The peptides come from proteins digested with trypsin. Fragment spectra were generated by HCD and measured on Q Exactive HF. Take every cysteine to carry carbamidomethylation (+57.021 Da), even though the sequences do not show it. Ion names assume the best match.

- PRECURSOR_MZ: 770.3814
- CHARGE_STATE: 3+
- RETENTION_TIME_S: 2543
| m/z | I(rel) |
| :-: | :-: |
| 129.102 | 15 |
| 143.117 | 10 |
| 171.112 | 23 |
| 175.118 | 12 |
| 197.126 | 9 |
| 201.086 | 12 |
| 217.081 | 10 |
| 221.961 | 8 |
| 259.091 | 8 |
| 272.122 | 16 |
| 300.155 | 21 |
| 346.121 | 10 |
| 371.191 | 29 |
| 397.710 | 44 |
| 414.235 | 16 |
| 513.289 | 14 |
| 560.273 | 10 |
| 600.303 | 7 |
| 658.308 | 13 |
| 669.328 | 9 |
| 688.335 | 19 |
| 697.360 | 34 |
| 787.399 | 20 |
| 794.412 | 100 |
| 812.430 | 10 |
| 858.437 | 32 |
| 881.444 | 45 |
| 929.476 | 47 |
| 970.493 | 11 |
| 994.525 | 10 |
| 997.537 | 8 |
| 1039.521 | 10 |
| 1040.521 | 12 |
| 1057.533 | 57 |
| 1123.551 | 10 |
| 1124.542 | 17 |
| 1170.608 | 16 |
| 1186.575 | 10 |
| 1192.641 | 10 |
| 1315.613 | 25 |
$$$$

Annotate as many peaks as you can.
600.303: y5, 697.360: y6, 794.412: y7, 397.710: y7++, 881.444: y8, 994.525: y9, 197.126: b2, 669.328: b6, 970.493: b9, 1057.533: b10, 1186.575: b11, 1315.613: b12, 658.308: b12++, 129.102: y1-H2O, 1039.521: b10-H2O, 217.081: internal SE, 259.091: internal EE, 346.121: internal SEE, 1040.521: b10-H2O isotope

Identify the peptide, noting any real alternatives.
VPYTHASTLSEELSPPSHQTK
ID confidence: 99%

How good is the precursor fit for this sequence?
Expected m/z 770.3851; deviation -4.8 ppm.

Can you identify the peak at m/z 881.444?
Assignment for m/z 881.444: y8, i.e. the last 8 residues (SPPSHQTK), charge 1+.

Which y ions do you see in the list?
y5, y6, y7, y8 and y9.